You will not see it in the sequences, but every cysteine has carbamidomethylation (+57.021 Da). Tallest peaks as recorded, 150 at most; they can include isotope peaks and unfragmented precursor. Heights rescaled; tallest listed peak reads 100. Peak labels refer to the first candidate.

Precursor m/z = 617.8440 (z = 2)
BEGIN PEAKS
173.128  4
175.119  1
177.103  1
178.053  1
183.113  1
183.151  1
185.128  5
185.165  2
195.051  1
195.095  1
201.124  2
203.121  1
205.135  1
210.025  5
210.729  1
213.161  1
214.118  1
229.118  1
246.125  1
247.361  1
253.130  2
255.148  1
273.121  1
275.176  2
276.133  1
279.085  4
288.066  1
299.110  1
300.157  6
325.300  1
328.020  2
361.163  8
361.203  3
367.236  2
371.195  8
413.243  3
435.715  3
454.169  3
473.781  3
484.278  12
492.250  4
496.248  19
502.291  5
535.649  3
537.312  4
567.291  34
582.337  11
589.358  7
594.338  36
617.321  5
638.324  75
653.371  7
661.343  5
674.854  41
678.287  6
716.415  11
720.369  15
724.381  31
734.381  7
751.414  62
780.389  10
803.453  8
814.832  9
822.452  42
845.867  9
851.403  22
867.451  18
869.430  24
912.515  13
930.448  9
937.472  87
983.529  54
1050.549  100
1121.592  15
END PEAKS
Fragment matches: 175.119 y1, 185.128 b2, 201.124 int LD-28, 229.118 int LD, 300.157 int ALD, 371.195 int ALDA, 413.243 b4, 484.278 b5, 496.248 y4, 567.291 y5, 638.324 y6, 734.381 y7-17, 751.414 y7, 822.452 y8, 937.472 y9, 1050.549 y10, 1121.592 y11
Proposed sequence: IALDALAAGTYR 0.99
Modified residues: none
Molecular formula: C55H91N15O17
Calculated mass: 1233.6717 Da
Share of listed intensity explained: 53%
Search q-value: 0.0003
Species: Clavibacter nebraskensis
Order taken from the database: G9-Y11

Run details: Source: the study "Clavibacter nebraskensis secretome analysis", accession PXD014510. Organism of origin: Clavibacter nebraskensis NCPPB 2581. The sample: material: bacterial secretome; strain: DOAB232 (weakly aggressive); medium: tomato xylem sap (non-host). Enzymatic digestion was performed using trypsin. MS/MS acquired on Q Exactive.